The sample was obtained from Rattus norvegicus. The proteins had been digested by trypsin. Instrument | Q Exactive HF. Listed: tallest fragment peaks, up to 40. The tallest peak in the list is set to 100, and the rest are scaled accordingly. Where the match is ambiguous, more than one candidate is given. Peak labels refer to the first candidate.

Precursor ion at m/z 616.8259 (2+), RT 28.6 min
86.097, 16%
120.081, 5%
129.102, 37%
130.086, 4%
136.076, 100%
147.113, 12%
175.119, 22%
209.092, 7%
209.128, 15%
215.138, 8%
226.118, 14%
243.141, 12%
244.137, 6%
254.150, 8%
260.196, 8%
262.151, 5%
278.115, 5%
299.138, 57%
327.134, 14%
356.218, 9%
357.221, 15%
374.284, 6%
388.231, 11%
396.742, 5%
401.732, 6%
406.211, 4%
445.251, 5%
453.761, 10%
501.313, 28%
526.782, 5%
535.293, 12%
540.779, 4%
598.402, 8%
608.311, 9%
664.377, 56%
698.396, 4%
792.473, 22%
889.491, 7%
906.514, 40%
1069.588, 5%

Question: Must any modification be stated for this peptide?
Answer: The answer is no.

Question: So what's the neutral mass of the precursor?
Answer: First m/z − 1.00728, then × 2: 1231.637 Da.

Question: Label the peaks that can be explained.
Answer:
175.12  y1 +R
388.23  y3 +NV
501.31  y4 +I
664.38  y5 +Y
792.47  y6 +K
396.74  y6^2+
906.51  y7 +N
453.76  y7^2+
1069.59  y8 +Y
535.29  y8^2+
327.13  b2 +YY
889.49  y7-NH3
445.25  y7-NH3^2+
526.78  y8-NH3^2+
299.14  a2
608.31  precursor-NH3^2+
278.12  int(YN)
406.21  int(YNK)
86.10  imm(L/I)
136.08  imm(Y)

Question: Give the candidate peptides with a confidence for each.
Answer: {"YYNKYINVR": "99%"}

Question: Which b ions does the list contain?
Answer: b2.

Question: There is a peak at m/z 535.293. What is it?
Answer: You are looking at y8^2+ at m/z 535.293, which corresponds to the last 8 residues (YNKYINVR), charge 2+.

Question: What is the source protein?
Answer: ATP synthase F(0) complex subunit f, mitochondrial (Atp5mf, D3ZAF6), residues 45 to 53 (shared; other genes: 2).

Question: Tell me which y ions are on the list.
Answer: y1, y3, y4, y5, y6, y7 and y8.